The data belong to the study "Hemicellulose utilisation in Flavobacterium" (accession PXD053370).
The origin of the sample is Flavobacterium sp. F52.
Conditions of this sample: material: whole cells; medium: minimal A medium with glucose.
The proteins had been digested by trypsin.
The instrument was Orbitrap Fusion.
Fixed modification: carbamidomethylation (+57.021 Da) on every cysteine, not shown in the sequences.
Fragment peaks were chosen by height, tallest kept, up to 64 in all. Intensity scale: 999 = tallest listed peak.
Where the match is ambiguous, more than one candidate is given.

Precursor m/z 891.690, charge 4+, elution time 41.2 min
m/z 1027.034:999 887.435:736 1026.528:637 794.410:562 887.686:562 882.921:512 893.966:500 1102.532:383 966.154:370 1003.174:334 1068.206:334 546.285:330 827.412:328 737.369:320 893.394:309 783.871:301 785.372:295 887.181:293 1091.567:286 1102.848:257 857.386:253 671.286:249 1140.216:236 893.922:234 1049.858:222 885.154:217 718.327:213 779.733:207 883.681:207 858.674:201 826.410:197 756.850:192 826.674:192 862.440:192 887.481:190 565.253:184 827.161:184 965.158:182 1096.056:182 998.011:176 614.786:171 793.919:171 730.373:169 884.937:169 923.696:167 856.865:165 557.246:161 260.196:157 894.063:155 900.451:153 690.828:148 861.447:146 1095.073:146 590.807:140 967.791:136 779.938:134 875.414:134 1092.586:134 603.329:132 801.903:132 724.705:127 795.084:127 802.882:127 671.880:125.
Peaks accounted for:
* 1027.034 = y20^2+ isotope
* 887.435 = prec-NH3^4+
* 1026.528 = y20^2+
* 887.686 = prec-NH3^4+ isotope
* 1003.174 = y28^3+
* 785.372 = b14^2+
* 887.181 = prec-H2O^4+
* 857.386 = b16^2+
* 671.286 = b6
* 826.410 = y31^4+
* 756.850 = b13^2+
* 565.253 = b10^2+
* 965.158 = y27^3+
* 998.011 = y19^2+
* 614.786 = b11^2+
* 730.373 = y21^3+
* 557.246 = b5
* 260.196 = y2
* 861.447 = y24^3+
* 1095.073 = y21^2+
Rank 1: FNTGHNPVDFVFHGGSGSTLEEIREGISYGVIK
Conf.: 90%
Bond coverage: 11 of 32
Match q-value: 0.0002
Observed mass: 3562.731 Da
Residues whose order the peaks leave open: F1-N2, T3-H5, P7-D9, G15-S16, G17-V31, I32-K33